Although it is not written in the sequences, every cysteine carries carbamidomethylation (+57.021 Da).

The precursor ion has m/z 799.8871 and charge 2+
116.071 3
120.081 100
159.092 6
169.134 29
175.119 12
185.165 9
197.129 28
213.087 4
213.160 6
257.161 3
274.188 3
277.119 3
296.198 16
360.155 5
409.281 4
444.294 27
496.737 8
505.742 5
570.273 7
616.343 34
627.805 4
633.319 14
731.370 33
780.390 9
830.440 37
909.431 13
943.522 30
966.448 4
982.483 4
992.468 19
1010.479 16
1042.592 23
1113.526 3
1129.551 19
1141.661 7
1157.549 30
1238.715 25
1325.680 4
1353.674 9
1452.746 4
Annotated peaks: 175.119 = y1 | 120.081 = immonium F
Shortlist:
- AFEGISSYGAGRGGNR 0.20
- DLALYGFTEADLDR 0.15

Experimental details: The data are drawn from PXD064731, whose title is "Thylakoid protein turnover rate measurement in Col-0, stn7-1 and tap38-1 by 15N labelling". Derived from Arabidopsis thaliana. The sample: strain: Col-0; genotype: wild type; treatment: 15N metabolic labelling. The protease used was trypsin. The spectra come from Orbitrap Exploris 240, and fragmentation was by HCD.